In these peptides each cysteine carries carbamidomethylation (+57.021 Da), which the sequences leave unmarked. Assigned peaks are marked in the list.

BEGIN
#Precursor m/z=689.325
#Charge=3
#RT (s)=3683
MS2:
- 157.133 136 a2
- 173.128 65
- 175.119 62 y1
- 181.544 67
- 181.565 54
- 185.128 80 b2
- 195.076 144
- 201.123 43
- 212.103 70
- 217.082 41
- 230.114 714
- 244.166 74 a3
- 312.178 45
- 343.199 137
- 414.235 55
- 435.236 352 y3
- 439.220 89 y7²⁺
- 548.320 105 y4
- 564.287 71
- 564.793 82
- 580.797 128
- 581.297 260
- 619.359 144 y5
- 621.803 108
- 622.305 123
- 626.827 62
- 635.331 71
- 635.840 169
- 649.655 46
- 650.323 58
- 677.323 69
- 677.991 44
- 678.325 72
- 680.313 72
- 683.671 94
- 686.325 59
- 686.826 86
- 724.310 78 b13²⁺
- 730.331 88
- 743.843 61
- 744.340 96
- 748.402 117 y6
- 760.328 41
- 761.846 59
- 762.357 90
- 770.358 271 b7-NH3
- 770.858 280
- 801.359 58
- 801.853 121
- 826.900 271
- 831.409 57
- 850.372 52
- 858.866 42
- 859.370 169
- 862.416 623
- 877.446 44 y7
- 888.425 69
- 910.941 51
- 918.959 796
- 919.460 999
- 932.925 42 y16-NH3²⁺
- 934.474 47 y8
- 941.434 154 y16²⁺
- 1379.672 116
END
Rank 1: ALSEEKEEESGEEALPYR
P(correct): 0.90
Not ruled out: none found
Molecular formula: C87H136N22O36 | Calculated monoisotopic mass: 2064.9488 Da | Bond coverage: 8 of 17 | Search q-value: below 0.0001

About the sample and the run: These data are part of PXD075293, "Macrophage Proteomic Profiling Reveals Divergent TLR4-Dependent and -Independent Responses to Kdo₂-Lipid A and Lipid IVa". Species of origin: Mus musculus. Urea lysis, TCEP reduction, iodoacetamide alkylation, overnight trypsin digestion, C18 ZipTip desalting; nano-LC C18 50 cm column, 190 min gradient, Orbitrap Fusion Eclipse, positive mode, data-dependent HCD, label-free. Recorded for this sample: strain: immortalized bone-marrow-derived macrophages (iBMDM); material: cells; genotype: wild type; treatment: Pam3CSK4 priming then transfected Kdo2-lipid A (double stimulation); time: 6 h priming then 24 h transfection. Enzyme used for proteolysis: trypsin. Fragmented using HCD.